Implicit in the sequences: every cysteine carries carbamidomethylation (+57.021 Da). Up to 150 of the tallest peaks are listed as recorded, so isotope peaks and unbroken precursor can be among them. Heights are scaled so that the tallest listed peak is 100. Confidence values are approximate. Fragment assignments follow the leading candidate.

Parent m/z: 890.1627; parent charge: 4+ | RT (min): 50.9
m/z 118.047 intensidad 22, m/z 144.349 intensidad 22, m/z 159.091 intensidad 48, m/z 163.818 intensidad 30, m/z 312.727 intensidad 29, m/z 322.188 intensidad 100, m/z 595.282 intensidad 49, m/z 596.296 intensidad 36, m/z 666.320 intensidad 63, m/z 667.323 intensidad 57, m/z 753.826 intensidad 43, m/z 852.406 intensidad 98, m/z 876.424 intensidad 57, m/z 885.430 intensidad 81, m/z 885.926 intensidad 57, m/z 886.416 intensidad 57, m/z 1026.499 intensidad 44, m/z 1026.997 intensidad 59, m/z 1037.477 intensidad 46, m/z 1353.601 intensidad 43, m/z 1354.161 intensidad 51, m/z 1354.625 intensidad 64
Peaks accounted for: Imm-W 159.091, y2 322.188, y5 595.282, y6 666.320, y14(2+) 753.826, y7 852.406, b17-18(2+) 876.424, b17(2+) 885.430, b17(2+) 13C 885.926, b20(2+) 1026.499, b20(2+) 13C 1026.997, y9 1037.477, b27(2+) 1353.601
Suggested sequence: KDRWEEAGPPSALSSSAPGQGPEADGQWASADFR 60%
Precursor neutral mass: 3556.622 Da

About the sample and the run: organism=Homo sapiens. Sample conditions: strain: HAP1; material: cells; genotype: ADO knockout, transfected with JUNB-FLAG plasmid; health: chronic myelogenous leukemia derived cell line; treatment: non-targeting control siRNA; dose: 25 nM siRNA; medium: IMDM; extract: JUNB-FLAG immunoprecipitation (Flag-Trap), Arg-C digest. The fragmentation method was HCD, and the measurements were made on Orbitrap Eclipse.